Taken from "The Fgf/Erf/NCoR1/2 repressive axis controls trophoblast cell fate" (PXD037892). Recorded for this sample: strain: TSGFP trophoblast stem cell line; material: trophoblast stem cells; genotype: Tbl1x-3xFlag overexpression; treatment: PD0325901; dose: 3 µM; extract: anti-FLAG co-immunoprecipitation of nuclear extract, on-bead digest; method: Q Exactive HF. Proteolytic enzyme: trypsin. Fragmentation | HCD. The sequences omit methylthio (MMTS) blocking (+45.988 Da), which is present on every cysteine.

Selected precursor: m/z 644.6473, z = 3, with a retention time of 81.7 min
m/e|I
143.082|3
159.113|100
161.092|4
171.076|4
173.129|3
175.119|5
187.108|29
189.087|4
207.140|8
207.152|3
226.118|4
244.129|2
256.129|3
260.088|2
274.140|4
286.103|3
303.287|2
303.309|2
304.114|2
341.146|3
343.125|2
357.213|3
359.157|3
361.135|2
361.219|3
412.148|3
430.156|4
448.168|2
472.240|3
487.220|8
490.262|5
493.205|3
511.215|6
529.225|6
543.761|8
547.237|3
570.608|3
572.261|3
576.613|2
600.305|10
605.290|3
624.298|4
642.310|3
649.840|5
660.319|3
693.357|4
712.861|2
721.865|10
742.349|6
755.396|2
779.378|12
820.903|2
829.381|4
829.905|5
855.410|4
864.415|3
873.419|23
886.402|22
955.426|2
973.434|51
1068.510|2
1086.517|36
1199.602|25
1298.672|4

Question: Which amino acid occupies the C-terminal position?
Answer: Arginine, R.

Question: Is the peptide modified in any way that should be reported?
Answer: No, none to report.

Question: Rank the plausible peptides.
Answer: SVSTDGSVLLSGSHDESVR
Estimated probability: 99%
Also possible: none close

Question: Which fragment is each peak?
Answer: 175.119 y1; 361.219 y3; 490.262 y4; 605.290 y5; 742.349 y6; 829.381 y7; 886.402 y8; 973.434 y9; 487.220 y9++; 1086.517 y10; 543.761 y10++; 1199.602 y11; 600.305 y11++; 1298.672 y12; 649.840 y12++; 693.357 y13++; 721.865 y14++; 779.378 y15++; 829.905 y16++; 873.419 y17++; 187.108 b2; 274.140 b3; 547.237 b6; 955.426 y9-H2O; 1068.510 y10-H2O; 712.861 y14-H2O++; 820.903 y16-H2O++; 864.415 y17-H2O++; 256.129 b3-H2O; 529.225 b6-H2O; 159.113 a2; 161.092 internal ST-CO; 171.076 internal ST-H2O; 189.087 internal ST; 226.118 internal GSV-H2O; 244.129 internal GSV; 260.088 internal DGS; 286.103 internal STD-H2O; 304.114 internal STD; 357.213 internal GSVL; 359.157 internal DGSV; 361.135 internal STDG

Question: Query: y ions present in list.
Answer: y1, y3, y4, y5, y6, y7, y8, y9, y10, y11, y12, y13, y14, y15, y16 and y17.

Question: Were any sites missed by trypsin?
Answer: Missed cleavages: none.